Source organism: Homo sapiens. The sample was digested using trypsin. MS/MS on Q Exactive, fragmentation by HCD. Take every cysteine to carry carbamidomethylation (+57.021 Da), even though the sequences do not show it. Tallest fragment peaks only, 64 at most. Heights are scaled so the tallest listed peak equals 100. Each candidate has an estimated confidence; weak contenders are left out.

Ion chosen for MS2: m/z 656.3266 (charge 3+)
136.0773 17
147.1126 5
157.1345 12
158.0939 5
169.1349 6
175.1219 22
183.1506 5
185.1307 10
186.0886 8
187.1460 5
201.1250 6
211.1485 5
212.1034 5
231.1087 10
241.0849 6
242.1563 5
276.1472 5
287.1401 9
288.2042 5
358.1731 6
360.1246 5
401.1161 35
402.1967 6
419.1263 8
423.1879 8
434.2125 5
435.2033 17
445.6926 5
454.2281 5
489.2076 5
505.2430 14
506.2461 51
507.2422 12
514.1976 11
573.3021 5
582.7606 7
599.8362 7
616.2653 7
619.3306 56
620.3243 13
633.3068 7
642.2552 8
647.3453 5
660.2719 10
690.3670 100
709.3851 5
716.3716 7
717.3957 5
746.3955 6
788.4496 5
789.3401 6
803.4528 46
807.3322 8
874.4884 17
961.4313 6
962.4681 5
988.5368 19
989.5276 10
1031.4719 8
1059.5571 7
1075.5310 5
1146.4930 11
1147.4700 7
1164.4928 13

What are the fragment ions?
y1 +R	175.1219
y3 +ME	435.2033
y4 +A	506.2461
y5 +L	619.3306
y6 +A	690.3670
y7 +L	803.4528
y8 +A	874.4884
y9 +N	988.5368
y10 +A	1059.5571
b3 +EEC	419.1263
b5 +LQ	660.2719
b6 +F	807.3322
b10	1164.4928
y1-NH3	158.0939
y2-NH3	287.1401
y4-NH3	489.2076
y13-H2O^2	709.3851
b2-H2O	241.0849
b3-H2O	401.1161
b4-H2O	514.1976
b5-H2O	642.2552
b6-H2O	789.3401
b8-H2O	961.4313
b10-H2O	1146.4930
b10-NH3	1147.4700
AL-CO internal	157.1345
AL internal	185.1307
AN internal	186.0886
TANA internal	358.1731

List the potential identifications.
EECLQFTANALALAMER (almost certain)

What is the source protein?
Proteasome subunit beta type-6 (PSMB6, P28072), residues 184 to 200.